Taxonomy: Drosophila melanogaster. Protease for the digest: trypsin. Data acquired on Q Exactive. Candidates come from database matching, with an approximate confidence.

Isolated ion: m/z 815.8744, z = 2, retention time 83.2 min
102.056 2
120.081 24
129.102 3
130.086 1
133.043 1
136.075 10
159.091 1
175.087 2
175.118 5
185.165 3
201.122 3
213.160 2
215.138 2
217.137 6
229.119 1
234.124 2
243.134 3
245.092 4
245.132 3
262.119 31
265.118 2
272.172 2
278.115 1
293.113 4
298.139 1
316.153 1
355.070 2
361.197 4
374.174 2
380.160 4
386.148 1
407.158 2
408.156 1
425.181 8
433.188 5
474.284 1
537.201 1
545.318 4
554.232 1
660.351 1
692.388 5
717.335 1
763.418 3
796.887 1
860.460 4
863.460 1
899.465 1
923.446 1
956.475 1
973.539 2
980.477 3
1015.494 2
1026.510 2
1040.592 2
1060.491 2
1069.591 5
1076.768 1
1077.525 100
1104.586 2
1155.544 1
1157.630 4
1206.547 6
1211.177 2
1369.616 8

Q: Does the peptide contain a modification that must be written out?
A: Yes, it bears carbamidomethylation on C7.

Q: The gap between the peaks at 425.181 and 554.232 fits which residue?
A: The gap amounts to 129.051; the matching residue is glutamate (E) at residue mass 129.043.

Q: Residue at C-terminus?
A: Arginine (R).

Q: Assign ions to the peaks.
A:
175.12	y1 +R
361.20	y2 +W
474.28	y3 +L
545.32	y4 +A
692.39	y5 +F
763.42	y6 +A
923.45	y7 +C[Carbamidomethyl]
980.48	y8 +G
1077.53	y9 +P
1369.62	y11 +YE
262.12	b2 +FN
425.18	b3 +Y
554.23	b4 +E
1060.49	y9-17
245.09	b2-17
408.16	b3-17
537.20	b4-17
234.12	a2
265.12	int YE-28
278.12	int NY
293.11	int YE
386.15	int PGC[Carbamidomethyl]A
407.16	int NYE
102.06	imm E
120.08	imm F
133.04	imm C(cam)
136.08	imm Y
159.09	imm W

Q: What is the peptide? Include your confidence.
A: FNYEPGC[Carbamidomethyl]AFALWR 0.99

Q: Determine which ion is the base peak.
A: The ion y9 accounts for m/z 1077.525: the last 9 residues (PGCAFALWR), charge 1+.

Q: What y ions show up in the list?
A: y1, y2, y3, y4, y5, y6, y7, y8, y9 and y11.

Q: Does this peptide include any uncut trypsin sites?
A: Missed cleavages: none.

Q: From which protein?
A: AT06470p (CG14339, Q5BHV3), residues 716 to 728; it is shared, with other genes numbering 1.